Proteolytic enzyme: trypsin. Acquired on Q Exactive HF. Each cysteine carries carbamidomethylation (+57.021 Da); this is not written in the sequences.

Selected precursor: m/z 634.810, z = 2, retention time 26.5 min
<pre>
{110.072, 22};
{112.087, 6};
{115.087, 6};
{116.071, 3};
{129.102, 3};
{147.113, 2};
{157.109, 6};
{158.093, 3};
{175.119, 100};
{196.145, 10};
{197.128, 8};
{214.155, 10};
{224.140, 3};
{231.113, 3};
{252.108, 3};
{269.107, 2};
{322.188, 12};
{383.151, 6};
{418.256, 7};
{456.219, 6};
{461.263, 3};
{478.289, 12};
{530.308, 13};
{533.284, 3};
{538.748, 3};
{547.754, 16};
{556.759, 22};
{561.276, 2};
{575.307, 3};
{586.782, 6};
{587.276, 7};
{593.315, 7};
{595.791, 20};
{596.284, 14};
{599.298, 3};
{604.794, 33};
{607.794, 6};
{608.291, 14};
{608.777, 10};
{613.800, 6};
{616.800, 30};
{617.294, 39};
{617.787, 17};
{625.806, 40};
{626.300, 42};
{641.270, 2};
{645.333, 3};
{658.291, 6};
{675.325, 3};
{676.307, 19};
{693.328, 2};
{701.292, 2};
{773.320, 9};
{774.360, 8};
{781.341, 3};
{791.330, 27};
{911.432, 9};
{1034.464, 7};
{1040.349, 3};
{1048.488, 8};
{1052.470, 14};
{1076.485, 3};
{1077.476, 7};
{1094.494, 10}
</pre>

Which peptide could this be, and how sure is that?
QFREDDFRR
How sure: secure, 98%
Competing matches: none

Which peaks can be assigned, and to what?
175.119 y1+; 626.300 precursor-NH3++; 625.806 precursor-H2O++; 791.330 b6+; 676.307 b5+; 547.754 b8++; 478.289 y3+; 1094.494 b8+; 773.320 b6-H2O+; 1077.476 b8-NH3+; 593.315 y4+; 157.109 y1-H2O+; 658.291 b5-H2O+; 112.087 imm(R-NH3); 575.307 y4-H2O+; 1076.485 b8-H2O+; 461.263 y3-NH3+; 538.748 b8-H2O++; 533.284 a4+; 158.093 y1-NH3+; 561.276 b4+

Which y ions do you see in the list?
y1, y3 and y4.

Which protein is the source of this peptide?
Serine hydroxymethyltransferase, mitochondrial (SHMT2, P34897), residues 435 to 443.